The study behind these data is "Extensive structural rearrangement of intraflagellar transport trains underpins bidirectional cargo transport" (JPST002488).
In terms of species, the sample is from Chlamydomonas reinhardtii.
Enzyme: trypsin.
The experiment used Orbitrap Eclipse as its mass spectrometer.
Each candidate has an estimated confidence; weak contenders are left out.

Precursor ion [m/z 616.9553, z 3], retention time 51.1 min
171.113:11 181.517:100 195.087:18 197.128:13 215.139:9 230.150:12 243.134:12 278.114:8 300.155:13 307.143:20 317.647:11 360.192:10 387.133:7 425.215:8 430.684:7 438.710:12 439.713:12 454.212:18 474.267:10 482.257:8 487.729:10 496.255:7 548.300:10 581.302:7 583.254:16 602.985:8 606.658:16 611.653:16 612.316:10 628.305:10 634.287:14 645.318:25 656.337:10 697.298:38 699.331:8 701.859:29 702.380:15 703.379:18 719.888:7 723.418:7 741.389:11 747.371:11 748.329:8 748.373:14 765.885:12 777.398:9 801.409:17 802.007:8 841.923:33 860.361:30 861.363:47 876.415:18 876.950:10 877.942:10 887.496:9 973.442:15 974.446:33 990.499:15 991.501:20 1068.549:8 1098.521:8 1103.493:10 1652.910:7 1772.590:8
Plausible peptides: {"TKEQM[Oxidation]LELYNEFC[Carbamidomethyl]K": "99%"}
Mods: oxidation on M5 and carbamidomethylation on C13
Elemental formula: C80H125N19O27S2
Calculated monoisotopic mass: 1847.8434 Da
Bond coverage: 9 of 13
Measured neutral mass: 1847.844 Da
Order not fixed by the main ion series: T1-K2, E3-M5, C13-K14
Explained peaks: 230.15 is b2; 307.14 is y2; 317.65 is b5²⁺; 430.68 is y6²⁺; 438.71 is b7²⁺; 454.21 is y3; 583.25 is y4; 634.29 is b5; 697.30 is y5; 747.37 is b6; 860.36 is y6; 876.42 is b7; 973.44 is y7